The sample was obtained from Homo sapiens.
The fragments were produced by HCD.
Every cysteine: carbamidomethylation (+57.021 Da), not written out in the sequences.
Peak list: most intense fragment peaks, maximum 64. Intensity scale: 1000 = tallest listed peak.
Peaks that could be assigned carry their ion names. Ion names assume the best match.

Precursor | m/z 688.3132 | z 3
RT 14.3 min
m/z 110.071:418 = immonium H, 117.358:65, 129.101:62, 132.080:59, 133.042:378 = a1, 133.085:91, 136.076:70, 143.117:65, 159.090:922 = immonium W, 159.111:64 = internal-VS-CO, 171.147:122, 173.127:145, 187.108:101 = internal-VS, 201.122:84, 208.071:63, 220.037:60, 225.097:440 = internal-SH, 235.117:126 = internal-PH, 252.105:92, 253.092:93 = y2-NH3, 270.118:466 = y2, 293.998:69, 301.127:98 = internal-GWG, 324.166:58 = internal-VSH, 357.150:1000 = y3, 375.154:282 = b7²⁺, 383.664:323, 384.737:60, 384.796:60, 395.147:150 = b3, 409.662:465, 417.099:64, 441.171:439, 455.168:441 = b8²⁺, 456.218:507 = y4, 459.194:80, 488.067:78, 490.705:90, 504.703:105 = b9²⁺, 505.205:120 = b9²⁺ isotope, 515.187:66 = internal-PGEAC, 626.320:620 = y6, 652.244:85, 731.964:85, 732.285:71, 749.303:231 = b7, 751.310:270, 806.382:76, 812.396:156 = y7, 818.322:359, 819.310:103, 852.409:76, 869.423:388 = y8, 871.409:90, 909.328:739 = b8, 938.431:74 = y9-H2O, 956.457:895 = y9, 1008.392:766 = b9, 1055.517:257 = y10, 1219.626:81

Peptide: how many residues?
The peptide is 19 residues long.

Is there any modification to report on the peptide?
No, none.

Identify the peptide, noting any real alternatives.
CPHPGEACVVSGWGLVSHN [near certain, 99%]

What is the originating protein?
Kallikrein-15 (KLK15, Q9H2R5), residues 131 to 149.

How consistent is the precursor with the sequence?
Computed m/z 688.3122, giving +1.4 ppm error.